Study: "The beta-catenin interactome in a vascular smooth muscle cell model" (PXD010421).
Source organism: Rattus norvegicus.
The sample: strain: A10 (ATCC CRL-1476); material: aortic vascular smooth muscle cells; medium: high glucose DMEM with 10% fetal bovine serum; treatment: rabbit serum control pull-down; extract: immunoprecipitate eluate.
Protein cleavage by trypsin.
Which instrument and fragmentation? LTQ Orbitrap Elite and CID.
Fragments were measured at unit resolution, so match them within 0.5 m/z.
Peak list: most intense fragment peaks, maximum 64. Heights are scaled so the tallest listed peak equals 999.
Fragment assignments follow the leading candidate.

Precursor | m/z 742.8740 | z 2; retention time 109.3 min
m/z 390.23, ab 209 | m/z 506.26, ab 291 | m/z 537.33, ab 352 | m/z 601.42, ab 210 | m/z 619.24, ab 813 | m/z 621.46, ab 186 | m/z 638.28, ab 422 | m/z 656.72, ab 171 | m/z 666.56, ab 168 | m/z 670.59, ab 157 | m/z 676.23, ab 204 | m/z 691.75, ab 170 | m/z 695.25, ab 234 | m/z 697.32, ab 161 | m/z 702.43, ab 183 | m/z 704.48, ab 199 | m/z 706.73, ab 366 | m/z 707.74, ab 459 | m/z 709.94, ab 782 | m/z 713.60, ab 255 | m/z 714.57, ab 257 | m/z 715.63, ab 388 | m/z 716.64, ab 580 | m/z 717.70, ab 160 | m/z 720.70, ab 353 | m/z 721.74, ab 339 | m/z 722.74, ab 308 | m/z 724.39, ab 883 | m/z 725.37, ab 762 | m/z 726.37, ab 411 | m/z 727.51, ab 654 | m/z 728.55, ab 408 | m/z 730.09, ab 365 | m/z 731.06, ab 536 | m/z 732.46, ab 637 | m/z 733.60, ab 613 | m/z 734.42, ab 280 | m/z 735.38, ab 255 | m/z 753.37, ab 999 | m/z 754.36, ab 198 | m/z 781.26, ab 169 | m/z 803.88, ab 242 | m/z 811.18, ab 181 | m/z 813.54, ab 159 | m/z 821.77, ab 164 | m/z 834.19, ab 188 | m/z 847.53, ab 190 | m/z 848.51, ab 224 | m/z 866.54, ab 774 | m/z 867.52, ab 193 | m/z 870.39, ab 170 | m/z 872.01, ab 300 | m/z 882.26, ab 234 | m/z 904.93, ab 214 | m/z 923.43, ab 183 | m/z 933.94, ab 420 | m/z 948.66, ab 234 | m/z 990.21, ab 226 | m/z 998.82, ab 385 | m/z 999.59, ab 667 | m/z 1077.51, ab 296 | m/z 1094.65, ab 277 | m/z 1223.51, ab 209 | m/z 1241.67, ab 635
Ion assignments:
- y6, 753.37
- b5, 619.24
- y7, 866.54
- b6, 732.46
- y10, 1241.67
- y5, 638.28
- y4, 537.33
- b9-H2O or y9-NH3, 1077.51
- b4, 506.26
- y9, 1094.65
- y7-H2O, 848.51
- b5-H2O, 601.42
- y3, 390.23
- a6, 704.48
- y6 isotope, 754.36
- y7 isotope, 867.52
- b7, 847.53
- y10^2, 621.46
Proposed peptide: [Carbamidomethyl]-SVFDLIDTFQSR, 0.80
Observed mass: 1483.733 Da